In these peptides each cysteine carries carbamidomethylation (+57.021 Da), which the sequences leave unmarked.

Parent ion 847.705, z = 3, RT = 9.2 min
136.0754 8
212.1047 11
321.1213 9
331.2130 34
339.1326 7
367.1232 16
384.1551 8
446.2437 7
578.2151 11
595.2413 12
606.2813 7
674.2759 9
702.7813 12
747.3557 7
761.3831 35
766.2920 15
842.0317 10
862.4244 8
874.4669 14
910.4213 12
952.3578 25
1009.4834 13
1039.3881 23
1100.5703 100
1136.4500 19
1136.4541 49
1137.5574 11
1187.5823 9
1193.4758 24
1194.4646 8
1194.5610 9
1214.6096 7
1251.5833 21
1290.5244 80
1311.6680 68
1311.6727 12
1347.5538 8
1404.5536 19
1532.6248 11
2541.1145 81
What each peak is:
331.2130  y3
446.2437  y4
766.2920  y6
952.3578  y8
1039.3881  y9
1136.4500  y10
1193.4758  y11
1290.5244  y12
1347.5538  y13
674.2759  y13(2+)
1404.5536  y14
702.7813  y14(2+)
1532.6248  y15
747.3557  b6
910.4213  b7
1009.4834  b8
1137.5574  b9
1194.5610  b10
1251.5833  b11
1187.5823  b11-CH4SO
842.0317  precursor-NH3(3+)
2541.1145  precursor
212.1047  int(GGP)
136.0754  imm(Y)
First choice: M(ox)KPCLTYVQGGPGPSGECCN(deam)GVR (high)
Mods: oxidation on M1 and deamidation on N20
Monoisotopic mass: 2540.0916 Da
Explained intensity: 56%
Bonds covered: 13 of 22
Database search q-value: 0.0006
Precursor neutral mass: 2540.093 Da

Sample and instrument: The sample: organism: Hordeum vulgare; strain: Golden Promise; material: embryo; extract: phosphopeptide enrichment (HAMMOC, titania). Proteins were subjected to digestion with trypsin. Note that the instrument was TripleTOF 5600.